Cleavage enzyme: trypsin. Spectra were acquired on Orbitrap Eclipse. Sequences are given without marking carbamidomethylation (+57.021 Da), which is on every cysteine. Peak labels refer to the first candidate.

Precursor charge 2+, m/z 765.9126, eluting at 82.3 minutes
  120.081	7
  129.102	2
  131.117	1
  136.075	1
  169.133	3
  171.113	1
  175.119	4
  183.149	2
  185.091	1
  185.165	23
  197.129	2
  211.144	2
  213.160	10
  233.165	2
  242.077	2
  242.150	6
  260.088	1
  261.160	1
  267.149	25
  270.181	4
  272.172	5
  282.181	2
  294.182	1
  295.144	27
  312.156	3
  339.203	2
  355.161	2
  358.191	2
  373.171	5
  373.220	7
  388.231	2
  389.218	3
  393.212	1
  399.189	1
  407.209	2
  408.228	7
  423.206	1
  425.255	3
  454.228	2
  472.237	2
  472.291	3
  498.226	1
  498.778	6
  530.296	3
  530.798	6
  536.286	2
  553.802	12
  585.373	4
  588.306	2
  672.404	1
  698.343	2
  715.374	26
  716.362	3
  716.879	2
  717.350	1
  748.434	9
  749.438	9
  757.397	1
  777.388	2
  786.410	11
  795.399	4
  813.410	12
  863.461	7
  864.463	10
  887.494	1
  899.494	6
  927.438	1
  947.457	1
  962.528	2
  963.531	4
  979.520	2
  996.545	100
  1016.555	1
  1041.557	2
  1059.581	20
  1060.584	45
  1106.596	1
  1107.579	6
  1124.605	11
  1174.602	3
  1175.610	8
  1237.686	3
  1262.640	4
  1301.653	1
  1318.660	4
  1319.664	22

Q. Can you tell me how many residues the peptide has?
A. 14 residues in total.

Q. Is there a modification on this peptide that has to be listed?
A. No, none to report.

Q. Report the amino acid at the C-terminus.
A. That is arginine (R).

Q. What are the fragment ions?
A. 175.119: y1, 272.172: y2, 373.220: y3, 472.291: y4, 585.373: y5, 748.434: y6, 863.461: y7, 962.528: y8, 1059.581: y9, 530.296: y9^2, 1174.602: y10, 1318.660: y12, 213.160: b2, 270.181: b3, 472.237: b5, 339.203: b4-H2O, 454.228: b5-H2O, 185.165: a2, 757.397: precursor-NH3^2, 242.077: int. GSD-H2O, 260.088: int. GSD, 312.156: int. DPV, 373.171: int. LGSD, 399.189: int. SDPV, 588.306: int. PVDYL, 136.075: imm(Y)

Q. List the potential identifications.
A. VLGSDPVDYLVTPR - 99%
Likely also present: FFIQPLAPTEAAAR (2+), giving 295.144: b2, 388.231: y4, 408.228: b3, 536.286: b4, 715.374: y7, 786.410: y8, 899.494: y9, 996.545: y10, 1124.605: y11, 1237.686: y12